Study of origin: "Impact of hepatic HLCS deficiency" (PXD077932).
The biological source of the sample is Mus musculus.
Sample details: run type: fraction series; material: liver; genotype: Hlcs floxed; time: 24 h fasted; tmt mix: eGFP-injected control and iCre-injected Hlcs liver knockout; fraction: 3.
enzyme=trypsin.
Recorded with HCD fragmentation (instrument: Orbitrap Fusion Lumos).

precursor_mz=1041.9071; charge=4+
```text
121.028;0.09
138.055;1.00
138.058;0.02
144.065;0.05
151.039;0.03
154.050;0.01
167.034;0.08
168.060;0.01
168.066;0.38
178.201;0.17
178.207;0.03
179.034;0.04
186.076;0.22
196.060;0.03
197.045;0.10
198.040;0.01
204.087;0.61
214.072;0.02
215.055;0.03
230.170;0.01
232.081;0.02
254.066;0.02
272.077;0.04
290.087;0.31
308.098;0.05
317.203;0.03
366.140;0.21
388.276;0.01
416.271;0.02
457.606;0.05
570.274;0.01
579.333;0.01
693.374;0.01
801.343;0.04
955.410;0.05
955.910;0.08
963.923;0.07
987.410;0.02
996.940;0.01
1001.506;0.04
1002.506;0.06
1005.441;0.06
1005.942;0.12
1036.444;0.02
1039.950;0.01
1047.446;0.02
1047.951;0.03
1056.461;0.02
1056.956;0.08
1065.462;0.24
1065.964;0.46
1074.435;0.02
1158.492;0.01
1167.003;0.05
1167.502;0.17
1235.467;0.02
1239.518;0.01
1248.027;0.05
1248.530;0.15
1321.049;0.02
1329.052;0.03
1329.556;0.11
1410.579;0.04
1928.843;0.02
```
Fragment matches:
* 138.06 = HexNAc fragment
* 204.09 = HexNAc
* 1065.96 = Y1^2 13C
* 168.07 = HexNAc-2H2O
* 290.09 = NeuGc-H2O
* 1065.46 = Y1^2
* 186.08 = HexNAc-H2O
* 366.14 = HexHexNAc
* 1167.50 = Y2^2 13C
* 1248.53 = Y3^2 13C
* 1329.56 = Y4^2 13C
* 963.92 = Y0^2
* 144.07 = HexNAc fragment
* 308.10 = NeuGc
* 1167.00 = Y2^2
* 1248.03 = Y3^2
* 801.34 = y(7)
* 1329.05 = Y4^2
* 317.20 = b(1)
* 416.27 = b(2)
* 987.41 = y(9)
* 1074.44 = y(10)
* 570.27 = y(5)
* 579.33 = b(3)
* 230.17 = whole tag
* 693.37 = b(4)
* 388.28 = a(2)
Putative IDs: {"(+229.16)-SVYN(+2236.76)C(+57.02)SGEAC(+57.02)SGHNR at M+1": "fairly confident"}
From protein: Alpha-N-acetylglucosaminidase (Naglu, O88325) | Residues: 498-512 | Organism: Mus musculus